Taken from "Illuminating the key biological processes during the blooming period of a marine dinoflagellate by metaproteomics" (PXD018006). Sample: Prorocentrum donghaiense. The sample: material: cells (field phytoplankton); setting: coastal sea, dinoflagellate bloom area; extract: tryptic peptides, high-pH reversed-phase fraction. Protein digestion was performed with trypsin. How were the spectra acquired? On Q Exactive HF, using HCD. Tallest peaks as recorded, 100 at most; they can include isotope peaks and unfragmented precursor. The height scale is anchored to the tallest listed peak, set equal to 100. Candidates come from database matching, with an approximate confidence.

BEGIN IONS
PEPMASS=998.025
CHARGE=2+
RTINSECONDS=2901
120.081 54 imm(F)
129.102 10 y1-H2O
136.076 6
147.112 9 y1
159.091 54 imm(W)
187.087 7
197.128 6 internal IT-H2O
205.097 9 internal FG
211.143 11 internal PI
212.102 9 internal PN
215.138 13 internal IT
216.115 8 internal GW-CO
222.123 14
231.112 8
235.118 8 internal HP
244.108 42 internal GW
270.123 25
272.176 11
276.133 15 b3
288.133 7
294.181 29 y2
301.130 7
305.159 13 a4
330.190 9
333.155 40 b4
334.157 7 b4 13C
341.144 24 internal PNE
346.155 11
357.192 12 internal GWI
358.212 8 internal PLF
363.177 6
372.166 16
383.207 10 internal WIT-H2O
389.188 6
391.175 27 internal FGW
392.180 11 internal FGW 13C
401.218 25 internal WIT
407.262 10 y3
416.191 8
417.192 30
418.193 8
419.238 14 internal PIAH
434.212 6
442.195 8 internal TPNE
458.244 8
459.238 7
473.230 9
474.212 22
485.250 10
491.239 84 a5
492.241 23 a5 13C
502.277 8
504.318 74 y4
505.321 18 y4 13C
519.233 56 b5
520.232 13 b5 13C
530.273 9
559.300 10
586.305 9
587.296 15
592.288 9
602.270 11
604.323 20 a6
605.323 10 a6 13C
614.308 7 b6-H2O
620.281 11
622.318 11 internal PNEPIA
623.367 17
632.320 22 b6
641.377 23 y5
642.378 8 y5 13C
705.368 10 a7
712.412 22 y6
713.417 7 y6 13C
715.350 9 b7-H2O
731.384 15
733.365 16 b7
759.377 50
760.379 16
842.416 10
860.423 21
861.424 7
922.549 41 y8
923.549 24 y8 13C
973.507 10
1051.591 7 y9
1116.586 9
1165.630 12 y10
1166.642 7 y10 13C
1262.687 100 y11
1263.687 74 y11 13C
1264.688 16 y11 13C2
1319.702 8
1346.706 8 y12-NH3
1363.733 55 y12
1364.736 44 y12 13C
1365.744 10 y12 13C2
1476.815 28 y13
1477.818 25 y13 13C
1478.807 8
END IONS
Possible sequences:
1. GAFGWITPNEPIAHPLFK (99%)
PTMs: none | Source protein: Uncharacterized protein (PCOR1329_LOCUS61003, A0ABN9VWL9) | Residues whose order the peaks leave open: G1-F3, P11-I12